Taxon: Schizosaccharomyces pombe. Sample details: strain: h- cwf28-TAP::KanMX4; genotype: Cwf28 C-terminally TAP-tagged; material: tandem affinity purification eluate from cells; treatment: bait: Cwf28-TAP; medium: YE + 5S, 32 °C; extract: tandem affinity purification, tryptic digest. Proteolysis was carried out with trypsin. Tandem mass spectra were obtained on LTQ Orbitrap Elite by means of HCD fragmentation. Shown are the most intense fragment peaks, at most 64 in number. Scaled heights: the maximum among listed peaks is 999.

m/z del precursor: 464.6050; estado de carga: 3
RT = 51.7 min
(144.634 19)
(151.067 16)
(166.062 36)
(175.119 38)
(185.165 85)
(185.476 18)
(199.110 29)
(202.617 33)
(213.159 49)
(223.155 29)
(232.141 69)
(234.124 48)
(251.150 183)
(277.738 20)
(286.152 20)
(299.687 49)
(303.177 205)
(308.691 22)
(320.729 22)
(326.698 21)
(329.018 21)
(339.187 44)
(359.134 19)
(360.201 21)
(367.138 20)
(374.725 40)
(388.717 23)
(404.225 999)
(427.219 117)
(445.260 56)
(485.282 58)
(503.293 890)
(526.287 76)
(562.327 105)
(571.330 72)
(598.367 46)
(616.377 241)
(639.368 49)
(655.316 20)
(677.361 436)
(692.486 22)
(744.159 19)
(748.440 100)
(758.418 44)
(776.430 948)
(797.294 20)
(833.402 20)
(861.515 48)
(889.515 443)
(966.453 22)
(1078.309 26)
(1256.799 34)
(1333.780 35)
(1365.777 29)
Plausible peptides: {"LHPTLDVLVTAGR": 0.99}
Formula: C62H106N18O18 | Monoisotopic mass: 1390.7932 Da | Precursor mass error: -0.1 ppm | Share of listed intensity explained: 89% | Backbone bonds with an ion: 8 of 12 | Protein: Pre-mRNA-splicing factor prp5 (prp5, O13615) | Position in protein: 255-267 | Taxon: Schizosaccharomyces pombe | Observed mass: 1390.793 Da | Order not fixed by the main ion series: L1-H2, P3-D6
Fragment matches: y1 at 175.119; int(VL-CO) at 185.165; y4++ at 202.617; int(VL) at 213.159; a2 at 223.155; y2 at 232.141; b2 at 251.150; y3-NH3 at 286.152; y6-H2O++ at 299.687; y3 at 303.177; y6++ at 308.691; b6++ at 339.187; b7++ at 388.717; y4 at 404.225; int(PTLD) at 427.219; b8++ at 445.260; y5-H2O at 485.282; y5 at 503.293; int(PTLDV) at 526.287; y11++ at 571.330; y6-H2O at 598.367; y6 at 616.377; int(PTLDVL) at 639.368; b6 at 677.361; a7 at 748.440; b7-H2O at 758.418; b7 at 776.430; a8 at 861.515; b8 at 889.515